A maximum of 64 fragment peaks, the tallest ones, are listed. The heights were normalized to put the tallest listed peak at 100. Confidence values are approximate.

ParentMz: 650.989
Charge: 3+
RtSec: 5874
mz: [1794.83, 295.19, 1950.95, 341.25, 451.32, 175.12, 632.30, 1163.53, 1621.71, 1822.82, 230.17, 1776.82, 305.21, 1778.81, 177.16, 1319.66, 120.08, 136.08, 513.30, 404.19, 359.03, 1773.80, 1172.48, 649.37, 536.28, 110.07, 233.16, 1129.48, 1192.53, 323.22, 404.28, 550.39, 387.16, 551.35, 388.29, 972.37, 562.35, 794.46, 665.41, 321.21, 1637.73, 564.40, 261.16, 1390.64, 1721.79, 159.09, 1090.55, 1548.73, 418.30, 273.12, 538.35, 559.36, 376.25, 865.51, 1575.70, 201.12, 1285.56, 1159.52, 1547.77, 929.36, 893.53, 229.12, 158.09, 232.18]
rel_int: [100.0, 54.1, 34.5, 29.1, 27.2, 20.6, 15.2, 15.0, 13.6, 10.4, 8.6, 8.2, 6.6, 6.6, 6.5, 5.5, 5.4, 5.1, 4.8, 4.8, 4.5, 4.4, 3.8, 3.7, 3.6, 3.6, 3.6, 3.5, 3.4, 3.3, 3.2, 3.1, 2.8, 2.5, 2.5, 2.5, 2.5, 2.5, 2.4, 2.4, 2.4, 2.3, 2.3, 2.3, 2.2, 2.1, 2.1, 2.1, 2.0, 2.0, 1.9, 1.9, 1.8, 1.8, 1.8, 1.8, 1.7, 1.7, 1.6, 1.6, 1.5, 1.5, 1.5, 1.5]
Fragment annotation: 136.08 [imm Y]; 158.09 [y(1)-NH3]; 175.12 [y(1)]; 273.12 [y(2)-NH3]; 305.21 [tag ion]; 376.25 [b(1)]; 387.16 [y(3)-NH3]; 404.19 [y(3)]; 536.28 [b(2)]; 632.30 [y(5)]; 649.37 [b(3)]; 972.37 [y(8)-NH3]; 1172.48 [y(10)-NH3]; 1285.56 [y(11)-NH3]; 1319.66 [b(9)]; 1547.77 [b(11)]; 1575.70 [y(13)]; 1950.95 [p]
Proposed peptides: {"[TMTpro]-AC[Carbamidomethyl]LISLGYDVENDR with a sodium ion in place of a proton (+21.982 Da) (unlocalised)": "weak"}

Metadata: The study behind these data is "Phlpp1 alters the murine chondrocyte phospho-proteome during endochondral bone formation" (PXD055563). This one is from Mus musculus. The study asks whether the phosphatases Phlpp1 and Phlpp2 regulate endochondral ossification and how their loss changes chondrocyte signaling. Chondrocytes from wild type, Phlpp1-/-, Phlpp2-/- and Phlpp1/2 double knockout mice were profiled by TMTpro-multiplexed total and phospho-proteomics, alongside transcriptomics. Experimental condition: material: chondrocytes; extract: total protein (unenriched); fraction: 05. Cleaved with trypsin. Tandem mass spectra were obtained on Orbitrap Fusion Lumos.